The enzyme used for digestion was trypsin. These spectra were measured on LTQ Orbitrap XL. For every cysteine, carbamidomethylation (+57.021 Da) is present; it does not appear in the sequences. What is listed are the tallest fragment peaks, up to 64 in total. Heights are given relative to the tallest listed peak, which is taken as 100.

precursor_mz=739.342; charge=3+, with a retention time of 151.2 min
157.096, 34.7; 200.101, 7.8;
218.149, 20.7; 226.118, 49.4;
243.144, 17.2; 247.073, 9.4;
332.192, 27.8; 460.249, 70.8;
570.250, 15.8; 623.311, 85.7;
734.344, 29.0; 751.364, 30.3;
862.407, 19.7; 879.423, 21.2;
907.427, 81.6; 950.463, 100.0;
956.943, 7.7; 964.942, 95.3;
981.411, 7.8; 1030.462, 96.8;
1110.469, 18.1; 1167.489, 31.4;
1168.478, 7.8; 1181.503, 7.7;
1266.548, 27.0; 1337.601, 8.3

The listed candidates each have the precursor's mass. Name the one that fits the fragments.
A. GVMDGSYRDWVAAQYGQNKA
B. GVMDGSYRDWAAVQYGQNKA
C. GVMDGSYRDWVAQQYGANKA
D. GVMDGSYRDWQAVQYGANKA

Option C, GVMDGSYRDWVAQQYGANKA. Matches among the b and y ions: 13 for A, 9 for B, 15 for C and 11 for D.

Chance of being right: 99%
Fragment assignments: 218.149 is y2 +KA | 332.192 is y3 +N | 460.249 is y5 +GA | 623.311 is y6 +Y | 751.364 is y7 +Q | 879.423 is y8 +Q | 950.463 is y9 +A | 907.427 is y16 2+ | 964.942 is y17 2+ +D | 1030.462 is y18 2+ +M | 157.096 is b2 +GV | 981.411 is b9 | 1167.489 is b10 +W | 1266.548 is b11 +V | 1337.601 is b12 +A | 734.344 is y7-NH3 | 862.407 is y8-NH3 | 200.101 is internal AQ | 243.144 is internal NK | 247.073 is internal MD